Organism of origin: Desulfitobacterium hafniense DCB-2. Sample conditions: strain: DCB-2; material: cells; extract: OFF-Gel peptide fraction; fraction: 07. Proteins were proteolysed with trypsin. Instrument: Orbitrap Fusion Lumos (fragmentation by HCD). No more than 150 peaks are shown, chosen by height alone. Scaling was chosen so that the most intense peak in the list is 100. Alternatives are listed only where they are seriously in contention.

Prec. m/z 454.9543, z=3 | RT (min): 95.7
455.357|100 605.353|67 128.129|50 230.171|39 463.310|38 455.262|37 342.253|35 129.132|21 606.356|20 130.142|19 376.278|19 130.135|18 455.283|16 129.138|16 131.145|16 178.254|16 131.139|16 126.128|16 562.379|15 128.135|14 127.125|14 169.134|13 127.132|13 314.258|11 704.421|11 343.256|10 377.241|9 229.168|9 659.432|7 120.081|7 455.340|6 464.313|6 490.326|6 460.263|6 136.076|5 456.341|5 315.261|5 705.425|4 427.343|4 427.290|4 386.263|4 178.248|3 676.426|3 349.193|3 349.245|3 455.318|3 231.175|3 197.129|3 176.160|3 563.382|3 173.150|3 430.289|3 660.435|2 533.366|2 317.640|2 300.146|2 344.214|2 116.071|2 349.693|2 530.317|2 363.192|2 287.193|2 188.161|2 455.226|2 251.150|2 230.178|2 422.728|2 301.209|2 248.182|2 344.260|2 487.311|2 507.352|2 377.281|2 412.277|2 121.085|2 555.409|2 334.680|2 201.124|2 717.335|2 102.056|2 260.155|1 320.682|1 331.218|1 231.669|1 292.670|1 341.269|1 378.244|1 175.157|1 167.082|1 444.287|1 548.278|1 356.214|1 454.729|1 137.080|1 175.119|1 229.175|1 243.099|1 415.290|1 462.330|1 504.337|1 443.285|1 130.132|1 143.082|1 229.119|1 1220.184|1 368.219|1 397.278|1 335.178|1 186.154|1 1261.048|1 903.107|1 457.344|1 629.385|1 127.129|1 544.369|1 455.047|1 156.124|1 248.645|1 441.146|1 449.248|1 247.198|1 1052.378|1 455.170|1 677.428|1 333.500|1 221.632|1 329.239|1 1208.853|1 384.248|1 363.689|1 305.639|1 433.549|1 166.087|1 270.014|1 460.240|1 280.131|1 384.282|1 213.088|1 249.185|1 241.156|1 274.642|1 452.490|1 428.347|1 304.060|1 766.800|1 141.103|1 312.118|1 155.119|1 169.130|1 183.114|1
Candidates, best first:
#1 (tmt)-FIDVPVSK(tmt) - 99%
Mods: a TMT 6/10/11-plex tag on the N-terminus and a TMT 6/10/11-plex tag on K8; Formula: C59[13C]8H109N11[15N]2O16; Error: +6.3 ppm; Explained intensity: 55%; Cleavages seen: 7 of 7; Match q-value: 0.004; Taxon: Desulfitobacterium hafniense; Precursor neutral mass: 1361.841 Da; Residues whose order the peaks leave open: none
What each peak is: 376.278: y1, 463.310: y2, 562.379: y3, 659.432: y4, 377.241: b1, 490.326: b2, 605.353: b3, 704.421: b4, 544.369: y3-H2O, 349.245: a1, 462.330: a2, 676.426: a4, 169.134: internal VP-CO, 197.129: internal VP, 201.124: internal ID-CO, 229.119: internal ID, 120.081: imm. F, 230.171: cleaved tag, 126.128: reporter, 127.125: reporter, 127.129: reporter, 127.132: reporter, 128.129: reporter, 128.135: reporter, 129.132: reporter, 129.138: reporter, 130.132: reporter, 130.135: reporter, 130.142: reporter, 131.139: reporter, 131.145: reporter, 121.085: imm. F iso1, 231.175: cleaved tag iso1, 377.281: y1 iso1, 378.244: b1 iso1, 464.313: y2 iso1, 563.382: y3 iso1, 606.356: b3 iso1, 660.435: y4 iso1, 677.428: a4 iso1, 705.425: b4 iso1